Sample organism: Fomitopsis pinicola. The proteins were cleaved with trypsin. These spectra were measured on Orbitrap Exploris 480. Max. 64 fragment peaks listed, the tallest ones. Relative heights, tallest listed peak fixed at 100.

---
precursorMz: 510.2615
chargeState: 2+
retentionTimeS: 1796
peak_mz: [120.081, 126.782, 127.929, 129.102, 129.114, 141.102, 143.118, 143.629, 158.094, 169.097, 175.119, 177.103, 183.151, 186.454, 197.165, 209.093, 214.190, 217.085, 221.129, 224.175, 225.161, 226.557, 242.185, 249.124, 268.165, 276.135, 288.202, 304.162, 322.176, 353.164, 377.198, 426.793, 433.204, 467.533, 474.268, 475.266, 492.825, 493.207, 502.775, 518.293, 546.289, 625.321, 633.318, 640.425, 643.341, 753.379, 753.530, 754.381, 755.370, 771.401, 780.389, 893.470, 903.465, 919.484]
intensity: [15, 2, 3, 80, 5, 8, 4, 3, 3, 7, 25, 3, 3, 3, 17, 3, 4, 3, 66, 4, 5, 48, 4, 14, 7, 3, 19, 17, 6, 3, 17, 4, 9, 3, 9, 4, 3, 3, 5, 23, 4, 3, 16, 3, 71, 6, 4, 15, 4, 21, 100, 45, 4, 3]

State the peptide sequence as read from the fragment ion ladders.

Precursor m/z = 510.2615, charge = 2+, neutral mass = 1018.508 Da.

The y ions, taken from the C-terminus, build up from water plus a proton (19.018):
y1 175.119: +156.101 = R
y2 304.162: +129.043 = E
y3 433.204: +129.042 = E
y4 546.289: +113.085 = L/I
y5 643.341: +97.052 = P
y6 771.401: +128.060 = Q
Remainder from the last y ion to MH+: 248.11 = a mass that would fit F + T

Partial sequence: [gap 248.11]QPLEER. I and L are not distinguished.

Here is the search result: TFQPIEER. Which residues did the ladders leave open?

248.11 Da is TF, whose residues add up to 248.116.
Whole peptide: calculated 1018.508 Da, measured 1018.508.

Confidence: secure
Identified fragments:
  643.34 y5
  221.13 a2
  175.12 y1
  771.40 y6
  304.16 y2
  377.20 y6-H2O²⁺
  120.08 imm. F
  754.38 y6-NH3
  249.12 b2
  433.20 y3
  322.18 y5²⁺
  129.11 imm. R
  546.29 y4
  158.09 y1-NH3